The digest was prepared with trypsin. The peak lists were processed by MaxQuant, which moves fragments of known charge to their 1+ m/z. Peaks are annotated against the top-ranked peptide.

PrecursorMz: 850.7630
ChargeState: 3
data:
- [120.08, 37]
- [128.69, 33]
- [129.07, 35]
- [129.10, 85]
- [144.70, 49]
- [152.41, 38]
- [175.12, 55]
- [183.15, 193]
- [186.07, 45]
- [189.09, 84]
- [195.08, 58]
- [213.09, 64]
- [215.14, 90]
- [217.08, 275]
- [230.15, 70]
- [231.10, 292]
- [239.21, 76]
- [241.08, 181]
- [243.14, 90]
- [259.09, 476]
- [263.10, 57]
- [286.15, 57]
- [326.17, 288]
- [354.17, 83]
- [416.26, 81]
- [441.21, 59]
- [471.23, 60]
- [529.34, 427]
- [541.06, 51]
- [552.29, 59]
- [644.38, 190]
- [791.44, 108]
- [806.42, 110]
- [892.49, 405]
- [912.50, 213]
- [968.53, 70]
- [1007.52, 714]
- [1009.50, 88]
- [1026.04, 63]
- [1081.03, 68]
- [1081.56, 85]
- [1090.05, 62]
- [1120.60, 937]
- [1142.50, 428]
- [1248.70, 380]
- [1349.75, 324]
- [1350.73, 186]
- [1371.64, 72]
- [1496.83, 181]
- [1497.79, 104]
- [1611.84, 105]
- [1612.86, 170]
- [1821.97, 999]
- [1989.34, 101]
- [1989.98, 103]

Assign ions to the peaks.
y1 +R	175.12
y3 +IQ	416.26
y4 +I	529.34
y5 +D	644.38
y6 +F	791.44
y7 +T	892.49
y8 +D	1007.52
y9 +L	1120.60
y10 +K	1248.70
y11 +T	1349.75
y12 +F	1496.83
y13 +D	1611.84
y13(2+)	806.42
y15 +PI	1821.97
y16(2+) +N	968.53
y18(2+) +EN	1090.05
b2 +EE	259.09
y2-NH3	286.15
y9-NH3(2+)	552.29
y18-H2O(2+)	1081.03
y18-NH3(2+)	1081.56
b2-H2O	241.08
b3-H2O	354.17
a2	231.10
internal DT-CO	189.09
internal EL-CO	215.14
internal DT	217.08
internal TK	230.15
internal EL	243.14
internal PID	326.17
imm F	120.08

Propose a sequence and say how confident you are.
EELENNPIDFTKLDTFDIIQR 99%